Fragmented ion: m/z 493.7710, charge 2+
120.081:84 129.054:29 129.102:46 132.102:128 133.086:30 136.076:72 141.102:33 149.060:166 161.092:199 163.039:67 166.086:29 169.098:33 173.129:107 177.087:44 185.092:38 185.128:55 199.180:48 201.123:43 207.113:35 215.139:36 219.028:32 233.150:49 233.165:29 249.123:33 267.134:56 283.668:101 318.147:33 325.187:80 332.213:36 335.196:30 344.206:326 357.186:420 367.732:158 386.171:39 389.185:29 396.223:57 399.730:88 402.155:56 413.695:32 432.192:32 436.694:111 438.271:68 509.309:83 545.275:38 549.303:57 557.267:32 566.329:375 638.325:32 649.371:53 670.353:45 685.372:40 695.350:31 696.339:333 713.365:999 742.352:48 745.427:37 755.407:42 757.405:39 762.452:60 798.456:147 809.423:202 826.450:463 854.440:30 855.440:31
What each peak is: y2 +AA (161.092), b2 +AP (169.098), b4 +LN (396.223), b5 +L (509.309), b6 +G (566.329), b7 +M[Oxidation] (713.365), b8 +I (826.450), b6-NH3 (549.303), b7-CH4SO (649.371), b7-H2O (695.350), b7-NH3 (696.339), b8-CH4SO (762.452), b8-NH3 (809.423), a2 (141.102), a7 (685.372), a8 (798.456), IA internal (185.128), LGM[Oxidation] internal (318.147), PLN internal (325.187), GM[Oxidation]IA internal (389.185), NLGM[Oxidation] internal (432.192), PLNL internal (438.271)
Peptide matches:
- APLNLGM[Oxidation]IAA (0.99)
Mods: oxidation on M7
Cleavages seen: 6 of 9
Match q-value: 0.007
Protein match: U5 small nuclear ribonucleoprotein 200 kDa helicase (SNRNP200, O75643)
Precursor neutral mass: 985.527 Da
Order not fixed by the main ion series: A1-P2, L3-N4

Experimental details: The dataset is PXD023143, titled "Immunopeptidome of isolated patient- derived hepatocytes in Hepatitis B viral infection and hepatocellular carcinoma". The sample was prepared from Homo sapiens. The study maps HLA class I peptides presented by primary hepatocytes isolated from liver tissue of patients with HBV infection and/or hepatocellular carcinoma, to find HBV-derived and tumour-associated antigen peptides for immunotherapy. Hepatocytes from tumour-free and tumour tissues were isolated without perfusion, HLA-I complexes were immunoprecipitated, and the eluted peptides were identified by LC-MS/MS. Sample conditions: extract: HLA-I bound peptides (immunoprecipitation). There was no protease digestion in this experiment. Fragment spectra were generated by HCD and measured on Orbitrap Fusion Lumos.